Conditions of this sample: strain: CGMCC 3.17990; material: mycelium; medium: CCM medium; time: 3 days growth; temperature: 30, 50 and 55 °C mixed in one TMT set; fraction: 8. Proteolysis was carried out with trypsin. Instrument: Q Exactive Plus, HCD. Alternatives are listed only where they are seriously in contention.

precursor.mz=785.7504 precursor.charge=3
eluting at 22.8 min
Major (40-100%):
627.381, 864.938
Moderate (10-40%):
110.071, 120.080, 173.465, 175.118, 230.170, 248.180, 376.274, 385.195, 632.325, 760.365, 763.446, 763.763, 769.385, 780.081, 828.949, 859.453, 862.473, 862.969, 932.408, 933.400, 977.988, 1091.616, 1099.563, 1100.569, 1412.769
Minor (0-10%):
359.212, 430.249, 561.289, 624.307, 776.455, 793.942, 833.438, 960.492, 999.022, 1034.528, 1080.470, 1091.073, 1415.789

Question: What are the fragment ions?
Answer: 110.071 -> Imm-H | 120.080 -> Imm-F | 175.118 -> y(1) | 230.170 -> whole tag | 359.212 -> b(1) | 385.195 -> b(5)²⁺ | 430.249 -> b(2) | 561.289 -> b(3) | 624.307 -> b(9)²⁺ | 627.381 -> y(5) | 632.325 -> b(4) | 769.385 -> b(5) | 780.081 -> precursor-NH3³⁺ | 793.942 -> y(13)²⁺ | 862.473 -> y(14)²⁺ | 862.969 -> y(14)²⁺ iso1 | 864.938 -> b(13)²⁺ | 977.988 -> b(15)²⁺ | 999.022 -> y(17)²⁺ | 1034.528 -> b(16)²⁺ | 1091.073 -> b(17)²⁺ | 1091.616 -> y(9)-NH3

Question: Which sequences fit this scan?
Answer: (+229.16)-EAMAHPYFAPIRDPEILR [confident]

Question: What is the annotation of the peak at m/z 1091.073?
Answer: Ion: b(17)²⁺. m/z: 1091.073. Corresponds to the first 17 residues (EAMAHPYFAPIRDPEIL), charge 2+.

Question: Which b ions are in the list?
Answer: b1, b2, b3, b4, b5, b9, b13, b15, b16 and b17.